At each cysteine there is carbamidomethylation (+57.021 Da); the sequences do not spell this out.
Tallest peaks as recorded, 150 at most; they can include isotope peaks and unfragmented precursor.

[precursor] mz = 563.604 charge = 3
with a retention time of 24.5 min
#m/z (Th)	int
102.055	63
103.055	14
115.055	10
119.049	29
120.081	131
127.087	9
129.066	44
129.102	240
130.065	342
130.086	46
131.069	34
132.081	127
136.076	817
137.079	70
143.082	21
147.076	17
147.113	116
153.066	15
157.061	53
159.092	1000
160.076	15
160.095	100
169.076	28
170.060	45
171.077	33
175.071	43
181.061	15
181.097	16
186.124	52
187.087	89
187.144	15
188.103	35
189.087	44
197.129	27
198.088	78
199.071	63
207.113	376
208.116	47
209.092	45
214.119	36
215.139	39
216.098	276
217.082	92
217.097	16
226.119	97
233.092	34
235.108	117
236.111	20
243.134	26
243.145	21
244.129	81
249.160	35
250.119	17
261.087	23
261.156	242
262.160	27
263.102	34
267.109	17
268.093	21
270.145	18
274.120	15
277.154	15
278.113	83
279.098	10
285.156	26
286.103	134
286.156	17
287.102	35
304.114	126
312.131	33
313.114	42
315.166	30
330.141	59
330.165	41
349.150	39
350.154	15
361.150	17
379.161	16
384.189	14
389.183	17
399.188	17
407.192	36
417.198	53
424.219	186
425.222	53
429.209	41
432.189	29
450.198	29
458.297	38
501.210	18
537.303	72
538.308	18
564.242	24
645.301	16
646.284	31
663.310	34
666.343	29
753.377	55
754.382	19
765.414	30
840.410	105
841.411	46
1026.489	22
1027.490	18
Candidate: AYNTNVWSSEIYNK
Confidence: 99%
Molecular formula: C76H109N19O25; Bond coverage: 11 of 13; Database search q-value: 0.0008; Observed mass: 1687.790 Da
Peaks accounted for: 102.055 imm(E), 129.102 y1-H2O, 130.086 y1-NH3, 136.076 imm(Y), 137.079 imm(Y) isotope, 147.076 internal-SS-CO, 147.113 y1, 157.061 internal-SS-H2O, 159.092 imm(W), 160.095 imm(W) isotope, 175.071 internal-SS, 186.124 internal-NV-CO, 188.103 internal-NT-CO, 189.087 internal-SE-CO, 198.088 internal-NT-H2O, 199.071 internal-SE-H2O, 207.113 a2, 208.116 a2 isotope, 214.119 internal-NV, 215.139 internal-EI-CO, 216.098 internal-NT, 217.082 internal-SE, 217.097 b2-H2O, 235.108 b2, 236.111 b2 isotope, 243.134 internal-EI, 243.145 y2-H2O, 244.129 y2-NH3, 249.160 internal-IY-CO, 250.119 internal-YN-CO, 261.156 y2, 262.160 y2 isotope, 274.120 internal-WS, 277.154 internal-IY, 278.113 internal-YN, 286.103 internal-SSE-H2O, 286.156 internal-VW, 304.114 internal-SSE, 312.131 internal-NTN-H2O, 315.166 internal-TNV, 330.141 internal-NTN, 330.165 internal-SEI, 349.150 b3, 350.154 b3 isotope, 361.150 internal-WSS, 379.161 internal-YNT, 407.192 y3-NH3, 417.198 internal-SSEI, 424.219 y3, 425.222 y3 isotope, 429.209 internal-NTNV, 432.189 b4-H2O, 450.198 b4, 537.303 y4, 538.308 y4 isotope, 645.301 b6-H2O, 646.284 b6-NH3, 663.310 b6, 666.343 y5, 753.377 y6, 754.382 y6 isotope, 840.410 y7, 841.411 y7 isotope, 1026.489 y8, 1027.490 y8 isotope

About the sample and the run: enzyme=trypsin. Acquisition was done on Q Exactive.